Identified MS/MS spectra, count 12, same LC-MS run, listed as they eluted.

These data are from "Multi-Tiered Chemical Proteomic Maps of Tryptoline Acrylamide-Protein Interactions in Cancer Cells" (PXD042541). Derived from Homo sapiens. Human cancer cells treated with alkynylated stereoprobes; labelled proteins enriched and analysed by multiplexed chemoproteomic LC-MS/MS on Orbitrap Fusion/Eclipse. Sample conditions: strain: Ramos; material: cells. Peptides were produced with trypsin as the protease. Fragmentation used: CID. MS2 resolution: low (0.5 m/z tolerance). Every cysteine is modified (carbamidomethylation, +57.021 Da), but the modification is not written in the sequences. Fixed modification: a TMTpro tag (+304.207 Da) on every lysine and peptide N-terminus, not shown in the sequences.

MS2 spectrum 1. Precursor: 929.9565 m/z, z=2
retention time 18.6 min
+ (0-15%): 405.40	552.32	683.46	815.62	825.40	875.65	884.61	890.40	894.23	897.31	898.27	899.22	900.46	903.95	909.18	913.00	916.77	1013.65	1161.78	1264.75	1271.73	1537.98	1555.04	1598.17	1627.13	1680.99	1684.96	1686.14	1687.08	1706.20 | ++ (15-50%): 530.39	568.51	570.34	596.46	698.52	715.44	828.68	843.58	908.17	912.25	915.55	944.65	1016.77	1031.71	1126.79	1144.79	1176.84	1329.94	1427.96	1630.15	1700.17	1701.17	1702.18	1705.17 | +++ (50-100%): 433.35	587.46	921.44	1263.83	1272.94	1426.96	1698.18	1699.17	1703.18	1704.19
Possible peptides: {"QYSCTSLQGPGNSR": "almost certain, 99%"}
Fragment assignments:
a1 405.40
y4 or b1 433.35
y5 530.39
a2 568.51
y6-NH3 570.34
y6 587.46
b2 596.46
b3 683.46
y7-NH3 698.52
y7 715.44
a4 815.62
b4-H2O 825.40
y8 828.68
b4 843.58
y9 915.55
p-H2O^2+ 921.44
b5 944.65
b6-H2O 1013.65
y10 1016.77
b6 1031.71
b7-H2O 1126.79
b7 1144.79
y11 1176.84
y12 1263.83
y12 13C 1264.75
b8 1272.94
b9 1329.94
y13 or b10 1426.96
b12 1598.17
b13 1684.96
b13 13C 1686.14

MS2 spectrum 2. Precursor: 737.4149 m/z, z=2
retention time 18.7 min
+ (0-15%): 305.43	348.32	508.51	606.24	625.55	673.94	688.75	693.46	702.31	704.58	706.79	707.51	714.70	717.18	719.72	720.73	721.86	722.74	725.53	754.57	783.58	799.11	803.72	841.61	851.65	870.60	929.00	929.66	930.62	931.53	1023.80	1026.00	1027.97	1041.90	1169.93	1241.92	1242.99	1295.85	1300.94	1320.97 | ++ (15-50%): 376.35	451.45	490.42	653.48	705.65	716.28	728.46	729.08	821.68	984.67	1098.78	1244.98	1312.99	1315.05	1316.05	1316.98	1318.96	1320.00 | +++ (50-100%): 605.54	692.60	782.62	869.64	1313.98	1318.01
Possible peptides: {"ANYESPGK": "almost certain, 99%"}
Fragment assignments:
a1 348.32
b1 376.35
y1 451.45
b2 490.42
y2 508.51
y3 605.54
a3 625.55
b3 653.48
y4 692.60
y4 13C 693.46
p-H2O^2+ 728.46
a4 754.57
b4 782.62
b4 13C 783.58
y5-H2O 803.72
y5 821.68
a5 841.61
b5-H2O 851.65
b5 869.64
b5 13C 870.60
y6 984.67
b7 1023.80
y7 1098.78

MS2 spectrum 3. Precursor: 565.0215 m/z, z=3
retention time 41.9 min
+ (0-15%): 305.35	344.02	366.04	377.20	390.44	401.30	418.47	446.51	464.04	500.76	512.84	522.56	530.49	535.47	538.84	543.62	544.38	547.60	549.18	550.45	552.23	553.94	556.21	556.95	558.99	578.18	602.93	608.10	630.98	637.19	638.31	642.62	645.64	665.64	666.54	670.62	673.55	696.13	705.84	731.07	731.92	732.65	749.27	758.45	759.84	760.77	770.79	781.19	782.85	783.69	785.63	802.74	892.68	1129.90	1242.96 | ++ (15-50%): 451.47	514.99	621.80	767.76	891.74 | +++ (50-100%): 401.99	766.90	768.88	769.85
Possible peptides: {"LIRDPETIK": "highly likely, 95%"}
Fragment assignments:
a1 390.44
b4^2+ 401.99
b1 418.47
y5^2+ 446.51
y1 451.47
b6^2+ 514.99
b8^2+ 621.80
y3 665.64
y3 13C 666.54
b3-NH3 670.62
b4 802.74
y5 891.74
y5 13C 892.68
b7 1129.90
b8 1242.96

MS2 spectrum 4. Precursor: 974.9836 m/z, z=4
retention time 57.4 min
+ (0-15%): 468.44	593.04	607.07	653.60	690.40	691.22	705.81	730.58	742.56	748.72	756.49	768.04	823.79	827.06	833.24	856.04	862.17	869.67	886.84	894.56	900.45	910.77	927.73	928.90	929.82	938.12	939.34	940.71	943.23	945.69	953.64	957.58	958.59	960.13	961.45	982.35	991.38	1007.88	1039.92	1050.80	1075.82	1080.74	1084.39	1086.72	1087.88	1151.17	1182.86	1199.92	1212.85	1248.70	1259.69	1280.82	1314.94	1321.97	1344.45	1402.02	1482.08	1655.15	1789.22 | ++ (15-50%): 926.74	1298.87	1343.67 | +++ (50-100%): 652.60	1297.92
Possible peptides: {"AAWGQEGAHPAPGLGDGHTQGPVSDLCPVTSAQAPR": "highly likely, 90%"}
Fragment assignments:
b9^2+ 607.07
b4 690.40
b11^2+ 691.22
y7 730.58
b23^3+ 833.24
b25^3+ 900.45
b16^2+ 910.77
y9 926.74
y9 13C 927.73
b26^3+ 938.12
b27^3+ 991.38
b18^2+ 1007.88
y20^2+ 1039.92
b8 1075.82
y10 1086.72
y10 13C 1087.88
y11 1199.92
b9 1212.85
y12-NH3 1297.92
y12-NH3 13C 1298.87
y12 1314.94
y13 1402.02
y16 1655.15

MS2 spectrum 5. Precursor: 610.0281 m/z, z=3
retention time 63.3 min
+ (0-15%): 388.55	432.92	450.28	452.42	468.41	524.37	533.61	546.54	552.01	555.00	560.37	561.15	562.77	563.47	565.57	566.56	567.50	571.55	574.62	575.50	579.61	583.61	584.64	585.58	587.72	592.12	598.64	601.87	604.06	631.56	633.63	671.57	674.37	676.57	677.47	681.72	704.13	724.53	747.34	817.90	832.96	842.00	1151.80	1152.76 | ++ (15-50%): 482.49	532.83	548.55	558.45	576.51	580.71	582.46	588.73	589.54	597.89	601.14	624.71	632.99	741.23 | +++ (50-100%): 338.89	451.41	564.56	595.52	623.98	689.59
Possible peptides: {"ESTQNVTSLLK": "almost certain, 99%"}
Fragment assignments:
b5^2+ 432.92
y1 451.41
y1 13C 452.42
b6^2+ 482.49
b7^2+ 532.83
y2 564.56
y2 13C 565.57
b8-H2O^2+ 567.50
b8^2+ 576.51
b9-H2O^2+ 623.98
b9^2+ 632.99
b10^2+ 689.59

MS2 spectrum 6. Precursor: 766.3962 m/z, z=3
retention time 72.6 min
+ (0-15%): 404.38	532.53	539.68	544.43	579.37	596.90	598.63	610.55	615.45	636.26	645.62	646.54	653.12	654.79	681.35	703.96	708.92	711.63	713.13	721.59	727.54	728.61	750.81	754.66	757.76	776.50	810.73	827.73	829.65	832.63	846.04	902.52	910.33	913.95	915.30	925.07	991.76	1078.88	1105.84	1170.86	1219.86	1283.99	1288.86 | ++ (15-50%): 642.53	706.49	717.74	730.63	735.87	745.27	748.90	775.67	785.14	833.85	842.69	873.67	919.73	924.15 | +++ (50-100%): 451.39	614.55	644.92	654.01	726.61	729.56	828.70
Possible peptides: {"VQNEGSWNSYVDYK": "almost certain, 99%"}
Fragment assignments:
b1 404.38
y1 451.39
b2 532.53
b7-H2O^2+ 544.43
b8^2+ 610.55
y2 614.55
y2 13C 615.45
b9-H2O^2+ 644.92
b9^2+ 654.01
y3-H2O 711.63
b10-H2O^2+ 726.61
y3 729.56
y3 13C 730.63
b4 775.67
b4 13C 776.50
b11^2+ 785.14
y4-H2O 810.73
y4 828.70
y4 13C 829.65
b5 832.63
b12-H2O^2+ 833.85
b12^2+ 842.69
b13-H2O^2+ 915.30
b6 919.73
b13^2+ 924.15
y5 991.76
y6 1078.88
b7 1105.84
b8 1219.86
b9-H2O 1288.86

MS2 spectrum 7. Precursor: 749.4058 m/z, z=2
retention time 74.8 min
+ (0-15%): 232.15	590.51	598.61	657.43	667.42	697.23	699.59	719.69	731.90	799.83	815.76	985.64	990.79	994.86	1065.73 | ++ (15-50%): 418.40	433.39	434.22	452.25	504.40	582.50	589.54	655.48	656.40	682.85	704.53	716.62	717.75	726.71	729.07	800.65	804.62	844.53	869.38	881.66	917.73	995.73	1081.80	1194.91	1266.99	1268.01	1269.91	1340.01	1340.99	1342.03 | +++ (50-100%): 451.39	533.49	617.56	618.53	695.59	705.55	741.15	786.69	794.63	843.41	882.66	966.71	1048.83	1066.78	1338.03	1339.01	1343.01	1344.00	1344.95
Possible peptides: {"QAIPEFFEGR": "almost certain, 99%"}
Fragment assignments:
y2 232.15
b1 433.39
b2 504.40
y9^2+ 533.49
a3 589.54
b3 617.56
y5 655.48
y7 881.66
b6 990.79
y8 994.86
y9 1065.73
b8 1266.99

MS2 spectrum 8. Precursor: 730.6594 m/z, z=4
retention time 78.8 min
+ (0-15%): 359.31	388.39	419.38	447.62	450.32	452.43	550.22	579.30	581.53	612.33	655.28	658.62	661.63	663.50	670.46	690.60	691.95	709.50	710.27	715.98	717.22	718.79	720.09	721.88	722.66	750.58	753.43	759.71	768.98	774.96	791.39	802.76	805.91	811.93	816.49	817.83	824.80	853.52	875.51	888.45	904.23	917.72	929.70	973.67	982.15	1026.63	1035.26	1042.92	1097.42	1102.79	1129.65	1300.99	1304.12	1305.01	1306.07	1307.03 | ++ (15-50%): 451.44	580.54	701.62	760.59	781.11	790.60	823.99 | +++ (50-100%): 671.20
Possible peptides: {"LSSASTGKPPLSVEDDFEK": "almost certain, 99%"}
Fragment assignments:
y1 451.44
y1 13C 452.43
y2 580.54
y2 13C 581.53
b4 663.50
b8^2+ 671.20
y3-H2O 709.50
b5 750.58
y11^2+ 790.60
b13^2+ 917.72
b14^2+ 982.15
y13^2+ 1035.26
b16^2+ 1097.42

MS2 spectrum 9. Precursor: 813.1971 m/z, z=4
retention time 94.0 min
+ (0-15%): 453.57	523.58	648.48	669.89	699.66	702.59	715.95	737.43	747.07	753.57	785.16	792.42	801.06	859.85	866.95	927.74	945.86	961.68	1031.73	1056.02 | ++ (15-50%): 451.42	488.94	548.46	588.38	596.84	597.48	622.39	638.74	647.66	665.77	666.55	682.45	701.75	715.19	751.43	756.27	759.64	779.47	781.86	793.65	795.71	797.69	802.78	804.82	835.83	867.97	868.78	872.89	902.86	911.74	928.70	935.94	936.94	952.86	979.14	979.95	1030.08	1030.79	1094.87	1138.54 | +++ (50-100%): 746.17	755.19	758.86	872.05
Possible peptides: {"VHSYNASETSQLLSVSEGELILHK": "almost certain, 99%"}
Fragment assignments:
y1 451.42
b6^2+ 488.94
y2 588.38
b8^2+ 596.84
b9^2+ 647.66
y10^2+ 715.19
b11^2+ 755.19
y18^3+ or y11^2+ 758.86
b13^2+ 867.97
b14^2+ 911.74
y5 927.74
y14^2+ 935.94
y15^2+ 979.14
y16^2+ 1030.08

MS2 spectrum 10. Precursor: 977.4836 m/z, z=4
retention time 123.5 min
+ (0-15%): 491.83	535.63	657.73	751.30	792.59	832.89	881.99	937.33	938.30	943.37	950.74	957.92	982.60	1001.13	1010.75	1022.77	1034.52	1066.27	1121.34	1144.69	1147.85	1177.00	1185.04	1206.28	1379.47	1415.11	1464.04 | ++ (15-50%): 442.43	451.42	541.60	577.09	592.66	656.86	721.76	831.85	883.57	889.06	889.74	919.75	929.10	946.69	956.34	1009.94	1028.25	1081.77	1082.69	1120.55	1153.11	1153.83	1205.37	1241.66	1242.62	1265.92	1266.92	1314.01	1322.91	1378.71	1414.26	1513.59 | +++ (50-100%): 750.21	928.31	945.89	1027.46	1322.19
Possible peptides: {"SSDECVVALCDQWYLDYGEENWKK": "almost certain, 99%"}
Fragment assignments:
y2^2+ or b5^2+ 442.43
y1 451.42
y3^2+ 535.63
y4^2+ 592.66
y5^2+ 656.86
y7^2+ 750.21
y2 883.57
y9^2+ 889.06
b13^2+ 928.31
b6 982.60
b14^2+ 1009.94
b15^2+ 1066.27
y12^2+ 1120.55
b17^2+ 1205.37
y14^2+ 1241.66

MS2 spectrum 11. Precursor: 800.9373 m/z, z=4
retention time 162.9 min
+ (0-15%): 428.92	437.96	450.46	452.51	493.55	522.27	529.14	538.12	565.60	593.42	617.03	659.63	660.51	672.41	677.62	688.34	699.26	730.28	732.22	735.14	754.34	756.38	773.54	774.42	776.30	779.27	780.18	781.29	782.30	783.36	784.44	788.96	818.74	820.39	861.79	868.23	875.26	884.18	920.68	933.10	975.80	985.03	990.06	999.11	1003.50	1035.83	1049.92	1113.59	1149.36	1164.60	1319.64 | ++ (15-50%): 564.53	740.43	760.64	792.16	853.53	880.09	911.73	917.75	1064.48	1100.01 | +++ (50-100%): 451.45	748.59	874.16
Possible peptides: {"IIQNTEAGTEDYEDLTQALNLIK": "almost certain, 99%"}
Fragment assignments:
y1 451.45
y1 13C 452.51
b7^2+ 538.12
y2 564.53
y2 13C 565.60
y3 677.62
b4 773.54
b12^2+ 820.39
y13-H2O^2+ 911.73
y13^2+ 920.68
y6 975.80
y14^2+ 985.03
b15-H2O^2+ 990.06
b15^2+ 999.11
y15^2+ 1035.83
b16^2+ 1049.92
y16^2+ 1064.48
y17^2+ 1100.01
b18^2+ 1149.36

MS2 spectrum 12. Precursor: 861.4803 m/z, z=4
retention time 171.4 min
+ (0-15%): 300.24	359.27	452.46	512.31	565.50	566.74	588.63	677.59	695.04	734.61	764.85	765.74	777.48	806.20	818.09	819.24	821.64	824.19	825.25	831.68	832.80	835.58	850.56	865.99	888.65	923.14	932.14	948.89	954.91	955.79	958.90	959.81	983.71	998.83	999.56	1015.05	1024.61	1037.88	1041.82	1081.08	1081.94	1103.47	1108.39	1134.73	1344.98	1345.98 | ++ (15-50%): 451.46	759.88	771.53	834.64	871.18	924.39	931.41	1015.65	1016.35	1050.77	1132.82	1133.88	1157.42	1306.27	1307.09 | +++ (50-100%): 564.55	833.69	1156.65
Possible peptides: {"TVTQVPSDPDPPAPLAEGAFLAEASLLK": "highly likely, 90%"}
Fragment assignments:
y1 451.46
y1 13C 452.46
y2 564.55
y2 13C 565.50
b3-H2O 588.63
y3 677.59
b4 734.61
y4 764.85
b5 833.69
b5 13C 834.64
b8 1132.82
b8 13C 1133.88
b10 1344.98
b10 13C 1345.98